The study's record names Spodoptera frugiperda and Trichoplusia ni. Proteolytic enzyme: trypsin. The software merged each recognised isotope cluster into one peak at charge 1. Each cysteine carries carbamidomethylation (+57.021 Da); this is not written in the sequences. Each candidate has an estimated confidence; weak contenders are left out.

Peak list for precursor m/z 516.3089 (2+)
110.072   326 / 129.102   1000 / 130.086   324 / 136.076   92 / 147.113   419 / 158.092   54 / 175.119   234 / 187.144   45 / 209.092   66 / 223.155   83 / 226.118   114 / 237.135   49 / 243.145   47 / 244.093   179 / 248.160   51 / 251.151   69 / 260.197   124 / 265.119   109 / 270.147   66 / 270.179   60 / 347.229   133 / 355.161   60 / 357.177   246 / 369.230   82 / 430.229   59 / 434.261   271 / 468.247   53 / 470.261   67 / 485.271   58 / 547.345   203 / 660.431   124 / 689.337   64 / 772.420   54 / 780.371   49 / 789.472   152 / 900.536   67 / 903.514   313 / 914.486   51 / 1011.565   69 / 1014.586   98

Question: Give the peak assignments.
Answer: [(129.10, "y1-H2O"), (130.09, "y1-NH3"), (147.11, "y1"), (226.12, "b2-NH3"), (243.15, "b2"), (244.09, "internal NE"), (260.20, "y2"), (347.23, "y3"), (355.16, "b3-NH3"), (357.18, "internal NEI"), (434.26, "y4"), (468.25, "b4-NH3"), (470.26, "internal NEII"), (485.27, "b4"), (547.35, "y5"), (660.43, "y6"), (772.42, "b7"), (789.47, "y7"), (903.51, "y8")]

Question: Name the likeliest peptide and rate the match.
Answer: {"KNEIISSLK": 0.99}